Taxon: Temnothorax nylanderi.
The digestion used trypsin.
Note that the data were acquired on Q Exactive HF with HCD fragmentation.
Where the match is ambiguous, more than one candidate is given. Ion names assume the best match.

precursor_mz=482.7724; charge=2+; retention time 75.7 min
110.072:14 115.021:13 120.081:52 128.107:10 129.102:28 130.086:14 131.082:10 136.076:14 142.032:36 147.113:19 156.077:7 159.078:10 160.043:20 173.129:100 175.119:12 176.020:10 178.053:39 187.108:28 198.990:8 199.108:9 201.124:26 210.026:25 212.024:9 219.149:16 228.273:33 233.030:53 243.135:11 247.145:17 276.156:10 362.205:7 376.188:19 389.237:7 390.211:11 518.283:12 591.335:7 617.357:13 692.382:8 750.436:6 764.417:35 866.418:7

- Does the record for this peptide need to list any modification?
  No, nothing to report.

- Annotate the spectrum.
  a2 (173.129), immonium F (120.081), y6 (764.417), y1-H2O (129.102), b2 (201.124), int(FVE) (376.188), y1 (147.113), y1-NH3 (130.086), y5 (617.357), y4 (518.283), y2 (276.156), y3 (389.237)

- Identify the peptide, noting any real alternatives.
  SIFVELEK - 0.99

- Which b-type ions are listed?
  b2.